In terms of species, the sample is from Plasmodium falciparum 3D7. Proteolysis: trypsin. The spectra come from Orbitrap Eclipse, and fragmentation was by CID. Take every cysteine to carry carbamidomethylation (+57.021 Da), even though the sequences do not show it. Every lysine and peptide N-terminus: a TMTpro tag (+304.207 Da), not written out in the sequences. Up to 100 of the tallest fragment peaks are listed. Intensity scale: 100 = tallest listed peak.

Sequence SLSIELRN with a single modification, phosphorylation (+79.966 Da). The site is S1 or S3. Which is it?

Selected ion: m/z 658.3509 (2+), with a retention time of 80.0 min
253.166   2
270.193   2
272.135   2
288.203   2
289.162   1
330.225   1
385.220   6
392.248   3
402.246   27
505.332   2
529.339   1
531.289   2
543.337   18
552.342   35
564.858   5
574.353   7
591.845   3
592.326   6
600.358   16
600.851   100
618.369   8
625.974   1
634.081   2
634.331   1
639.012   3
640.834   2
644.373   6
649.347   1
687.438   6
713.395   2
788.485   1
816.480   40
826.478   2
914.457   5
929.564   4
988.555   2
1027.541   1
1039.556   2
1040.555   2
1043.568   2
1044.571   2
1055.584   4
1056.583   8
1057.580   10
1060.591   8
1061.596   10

The residue carrying it is S3: SLS[Phospho]IELRN. Supporting ion data: b1+ at 392.248 and b2+ at 505.332. Fit: S3, not S1.

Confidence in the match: 0.99
Peak labels:
m/z 816.480: b5-H3PO4+
m/z 402.246: y3+
m/z 543.337: b7-H3PO4++
m/z 574.353: b3-H3PO4+
m/z 687.438: b4-H3PO4+
m/z 385.220: y3-NH3+
m/z 644.373: y5+
m/z 592.326: b7++
m/z 914.457: b5+
m/z 929.564: b6-H3PO4+
m/z 392.248: b1+
m/z 531.289: y4+
m/z 826.478: y7-H3PO4+
m/z 505.332: b2+
m/z 272.135: y2-NH3+
m/z 713.395: y6-H3PO4+
m/z 1027.541: b6+
m/z 649.347: precursor-H2O++
m/z 289.162: y2+